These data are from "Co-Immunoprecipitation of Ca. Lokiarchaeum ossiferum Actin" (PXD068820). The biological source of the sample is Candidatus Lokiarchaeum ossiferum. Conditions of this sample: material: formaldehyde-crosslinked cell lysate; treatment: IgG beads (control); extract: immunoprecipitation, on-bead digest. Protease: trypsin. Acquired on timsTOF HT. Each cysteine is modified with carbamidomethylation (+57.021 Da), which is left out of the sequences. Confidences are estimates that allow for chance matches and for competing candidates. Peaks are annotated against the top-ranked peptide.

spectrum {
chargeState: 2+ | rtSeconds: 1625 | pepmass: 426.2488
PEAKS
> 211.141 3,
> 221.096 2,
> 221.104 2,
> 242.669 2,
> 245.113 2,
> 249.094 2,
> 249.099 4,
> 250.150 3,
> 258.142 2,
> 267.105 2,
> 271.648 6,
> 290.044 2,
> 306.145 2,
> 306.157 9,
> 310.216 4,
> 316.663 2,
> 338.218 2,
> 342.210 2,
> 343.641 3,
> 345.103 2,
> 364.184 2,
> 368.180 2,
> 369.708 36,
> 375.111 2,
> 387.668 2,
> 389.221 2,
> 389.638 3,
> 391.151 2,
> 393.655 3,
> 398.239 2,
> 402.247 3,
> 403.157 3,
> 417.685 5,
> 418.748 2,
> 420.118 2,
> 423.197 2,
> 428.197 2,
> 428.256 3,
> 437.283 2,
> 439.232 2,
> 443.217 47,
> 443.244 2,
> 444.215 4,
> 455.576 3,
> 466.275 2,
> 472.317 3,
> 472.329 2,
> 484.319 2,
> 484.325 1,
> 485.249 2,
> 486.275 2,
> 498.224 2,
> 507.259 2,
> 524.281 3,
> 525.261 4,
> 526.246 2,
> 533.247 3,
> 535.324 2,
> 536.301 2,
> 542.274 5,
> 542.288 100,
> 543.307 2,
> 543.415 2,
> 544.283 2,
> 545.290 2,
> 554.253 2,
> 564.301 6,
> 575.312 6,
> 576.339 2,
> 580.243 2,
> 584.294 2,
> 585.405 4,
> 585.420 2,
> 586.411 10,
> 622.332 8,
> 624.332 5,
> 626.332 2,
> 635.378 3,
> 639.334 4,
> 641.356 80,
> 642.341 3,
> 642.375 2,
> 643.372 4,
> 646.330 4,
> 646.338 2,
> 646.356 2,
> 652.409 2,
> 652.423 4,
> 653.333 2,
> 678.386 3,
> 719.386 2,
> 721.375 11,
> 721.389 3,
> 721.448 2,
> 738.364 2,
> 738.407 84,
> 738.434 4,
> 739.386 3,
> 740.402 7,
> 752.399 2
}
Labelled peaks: y2 (306.157), y3 (443.217), y4 (542.288), y4(2+) (271.648), y5 (641.356), y6 (738.407), y6(2+) (369.708), b2 (211.141), b3 (310.216), y4-NH3 (525.261), y5-NH3 (624.332), y6-NH3 (721.375)
Sequence: IPVVHMR
Confidence in the match: 98%
Modifications: none; Theoretical neutral mass: 850.4847 Da; Mass error: -2.0 ppm; Backbone bonds with an ion: 5 of 6; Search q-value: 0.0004; Organism: Candidatus Lokiarchaeum